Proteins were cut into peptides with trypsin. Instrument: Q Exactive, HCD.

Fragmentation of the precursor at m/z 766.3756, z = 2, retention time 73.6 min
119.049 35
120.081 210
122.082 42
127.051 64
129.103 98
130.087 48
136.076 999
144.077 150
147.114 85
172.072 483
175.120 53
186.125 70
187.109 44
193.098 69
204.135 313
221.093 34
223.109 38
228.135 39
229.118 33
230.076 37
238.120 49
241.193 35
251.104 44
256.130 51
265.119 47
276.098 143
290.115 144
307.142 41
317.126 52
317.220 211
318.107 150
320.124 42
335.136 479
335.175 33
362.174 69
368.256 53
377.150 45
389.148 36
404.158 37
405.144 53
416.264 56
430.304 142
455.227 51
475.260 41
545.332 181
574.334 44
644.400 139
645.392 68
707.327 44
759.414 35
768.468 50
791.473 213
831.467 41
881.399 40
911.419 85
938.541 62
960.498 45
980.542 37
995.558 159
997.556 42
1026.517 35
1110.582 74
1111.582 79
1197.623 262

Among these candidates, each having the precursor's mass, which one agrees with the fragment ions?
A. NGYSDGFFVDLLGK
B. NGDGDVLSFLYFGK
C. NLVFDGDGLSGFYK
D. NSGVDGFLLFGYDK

The answer is A.

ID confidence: 99%
Peak labels:
* 120.081 = imm(F)
* 129.103 = y1-H2O
* 130.087 = y1-NH3
* 136.076 = imm(Y)
* 144.077 = a2
* 147.114 = y1
* 172.072 = b2
* 186.125 = y2-H2O
* 187.109 = y2-NH3
* 193.098 = GY-CO internal
* 204.135 = y2
* 221.093 = GY internal
* 223.109 = YS-CO internal
* 229.118 = DL internal
* 251.104 = YS internal
* 307.142 = a3
* 317.126 = b3-H2O
* 317.220 = y3
* 318.107 = b3-NH3
* 320.124 = DGF internal
* 335.136 = b3
* 362.174 = FVD internal
* 404.158 = b4-H2O
* 405.144 = b4-NH3
* 430.304 = y4
* 475.260 = FVDL internal
* 545.332 = y5
* 644.400 = y6
* 791.473 = y7
* 938.541 = y8
* 995.558 = y9
* 1110.582 = y10
* 1111.582 = y10 iso1
* 1197.623 = y11